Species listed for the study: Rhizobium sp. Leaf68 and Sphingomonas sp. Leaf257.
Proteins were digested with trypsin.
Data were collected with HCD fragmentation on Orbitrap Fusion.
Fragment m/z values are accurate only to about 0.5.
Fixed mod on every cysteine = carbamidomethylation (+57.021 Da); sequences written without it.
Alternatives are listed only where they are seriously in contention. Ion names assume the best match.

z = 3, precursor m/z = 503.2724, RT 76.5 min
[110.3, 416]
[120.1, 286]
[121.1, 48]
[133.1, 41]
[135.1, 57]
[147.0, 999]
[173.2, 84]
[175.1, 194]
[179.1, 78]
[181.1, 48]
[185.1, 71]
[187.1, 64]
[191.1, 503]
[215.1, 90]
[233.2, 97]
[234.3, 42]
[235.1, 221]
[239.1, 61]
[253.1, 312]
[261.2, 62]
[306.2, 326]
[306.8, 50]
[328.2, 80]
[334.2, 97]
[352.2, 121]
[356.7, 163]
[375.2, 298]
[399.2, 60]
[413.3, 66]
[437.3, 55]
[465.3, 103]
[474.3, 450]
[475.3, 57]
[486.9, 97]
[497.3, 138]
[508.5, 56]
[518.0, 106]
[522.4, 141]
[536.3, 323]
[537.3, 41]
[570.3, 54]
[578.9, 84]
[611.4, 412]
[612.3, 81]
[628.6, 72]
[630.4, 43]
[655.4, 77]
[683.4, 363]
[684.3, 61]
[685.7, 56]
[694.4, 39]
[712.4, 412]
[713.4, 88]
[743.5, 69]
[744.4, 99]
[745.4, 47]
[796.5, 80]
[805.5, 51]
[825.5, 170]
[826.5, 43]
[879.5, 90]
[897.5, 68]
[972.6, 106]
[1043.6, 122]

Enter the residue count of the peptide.
Its length is 13 residues.

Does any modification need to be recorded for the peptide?
No modification to report.

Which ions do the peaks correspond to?
110.3 imm H
120.1 imm F
175.1 y1
233.2 b4++
235.1 b2-H2O
253.1 b2
306.2 y5++
334.2 b3-H2O
352.2 b3
356.7 y6++
375.2 y3
413.3 y7++
437.3 a4
465.3 b4
474.3 y4
475.3 y4 M+1
486.9 y8++
497.3 parent-H2O+++
518.0 b9++
522.4 y9++
536.3 b5
537.3 b5 M+1
578.9 y10++
611.4 y5
612.3 y5 M+1
628.6 y11++
683.4 b6
684.3 b6 M+1
694.4 y6-H2O
712.4 y6
713.4 y6 M+1
796.5 b7
825.5 y7
826.5 y7 M+1
879.5 b8-H2O
897.5 b8
972.6 y8
1043.6 y9

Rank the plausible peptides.
HDVIAFLTHVAER
Probability correct: 99%
Competing matches: n/a

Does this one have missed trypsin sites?
No missed sites.